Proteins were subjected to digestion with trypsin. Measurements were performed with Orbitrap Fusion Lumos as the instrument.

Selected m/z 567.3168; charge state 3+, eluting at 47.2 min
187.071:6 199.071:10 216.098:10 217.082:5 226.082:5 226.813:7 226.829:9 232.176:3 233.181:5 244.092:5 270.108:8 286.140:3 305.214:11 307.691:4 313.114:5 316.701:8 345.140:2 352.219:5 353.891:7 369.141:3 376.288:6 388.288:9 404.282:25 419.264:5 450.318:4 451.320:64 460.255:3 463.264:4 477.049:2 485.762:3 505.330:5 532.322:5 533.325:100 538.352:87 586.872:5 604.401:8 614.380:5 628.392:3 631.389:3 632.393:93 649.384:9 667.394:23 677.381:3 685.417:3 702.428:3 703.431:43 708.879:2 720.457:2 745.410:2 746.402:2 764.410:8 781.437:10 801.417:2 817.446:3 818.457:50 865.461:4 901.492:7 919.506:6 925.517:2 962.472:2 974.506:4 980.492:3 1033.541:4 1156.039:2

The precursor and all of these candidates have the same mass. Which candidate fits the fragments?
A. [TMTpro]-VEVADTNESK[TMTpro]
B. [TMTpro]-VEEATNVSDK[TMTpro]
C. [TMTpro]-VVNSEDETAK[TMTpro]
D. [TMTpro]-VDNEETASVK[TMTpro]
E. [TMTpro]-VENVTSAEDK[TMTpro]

A fits best. Matched b and y ions by option: 11 for A, 3 for B, 2 for C, 2 for D and 3 for E.

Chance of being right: 99%
Ions assigned: y1 (451.320), y2 (538.352), y3 (667.394), y4 (781.437), b1 (404.282), b2 (533.325), b3 (632.393), b4 (703.431), b5 (818.457), b6 (919.506), b7 (1033.541), y3-H2O (649.384), y4-NH3 (764.410), y5-NH3 (865.461), y6-NH3 (980.492), b3-H2O (614.380), b4-H2O (685.417), b6-H2O (901.492), a1 (376.288), a2 (505.330), a3 (604.401), int(AD) (187.071), int(DT-H2O) (199.071), int(TN) (216.098), int(DT) (217.082), int(NE-H2O) (226.082), int(NE) (244.092), int(VAD) (286.140), int(TNE) (345.140), intact tag (305.214)